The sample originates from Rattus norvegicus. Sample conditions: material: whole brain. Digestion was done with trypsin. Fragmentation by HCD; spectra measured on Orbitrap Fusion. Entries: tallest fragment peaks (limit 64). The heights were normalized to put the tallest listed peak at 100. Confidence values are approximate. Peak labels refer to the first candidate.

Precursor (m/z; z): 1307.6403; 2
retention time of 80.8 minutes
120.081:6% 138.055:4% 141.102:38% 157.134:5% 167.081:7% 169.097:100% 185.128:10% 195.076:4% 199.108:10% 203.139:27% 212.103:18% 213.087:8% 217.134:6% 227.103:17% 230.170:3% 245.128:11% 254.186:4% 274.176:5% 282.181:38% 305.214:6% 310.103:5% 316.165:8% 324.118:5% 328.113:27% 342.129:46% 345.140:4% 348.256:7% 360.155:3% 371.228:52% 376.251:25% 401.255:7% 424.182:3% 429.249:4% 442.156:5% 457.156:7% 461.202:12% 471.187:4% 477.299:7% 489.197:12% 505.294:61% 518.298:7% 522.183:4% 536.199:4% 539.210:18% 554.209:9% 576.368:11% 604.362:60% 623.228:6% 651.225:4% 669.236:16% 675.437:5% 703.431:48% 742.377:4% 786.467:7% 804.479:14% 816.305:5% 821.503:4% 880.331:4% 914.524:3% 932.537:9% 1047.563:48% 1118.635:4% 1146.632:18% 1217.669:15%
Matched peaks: 120.08 = immonium F; 141.10 = AP-28 internal; 169.10 = AP internal; 185.13 = y2-18; 199.11 = PE-28 internal; 203.14 = y2; 212.10 = PN internal; 213.09 = PD internal; 217.13 = FP-28 internal; 227.10 = PE internal; 245.13 = FP internal; 274.18 = y3; 282.18 = PAL internal; 305.21 = cleaved tag; 316.17 = FPA internal; 324.12 = DPE-18 internal; 328.11 = PDD internal; 342.13 = DPE internal; 345.14 = TQD internal; 348.26 = a1; 360.16 = DFP internal; 371.23 = y4; 376.25 = b1; 424.18 = PNPD internal; 429.25 = FPAL internal; 442.16 = NPDD internal; 457.16 = DDPE internal; 477.30 = a2; 489.20 = PEDF internal; 505.29 = b2; 518.30 = y5; 539.21 = PNPDD internal; 554.21 = PDDPE internal; 576.37 = a3; 604.36 = b3; 669.24 = PDDPED internal; 675.44 = a4; 703.43 = b4; 786.47 = b5-18; 804.48 = b5; 914.52 = b6-18; 932.54 = b6; 1047.56 = b7; 1118.64 = a8; 1146.63 = b8; 1217.67 = b9
Peptide: (tmtpro)-AEVVTQDVAPNPDDPEDFPALA (prob. 0.99)
Modified residues: a TMTpro tag on the N-terminus; Elemental formula: C109[13C]7H177N25[15N]2O41; Theoretical neutral mass: 2613.2771 Da; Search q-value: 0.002; Taxon: Rattus norvegicus; Order not fixed by the main ion series: P10-D17, L21-A22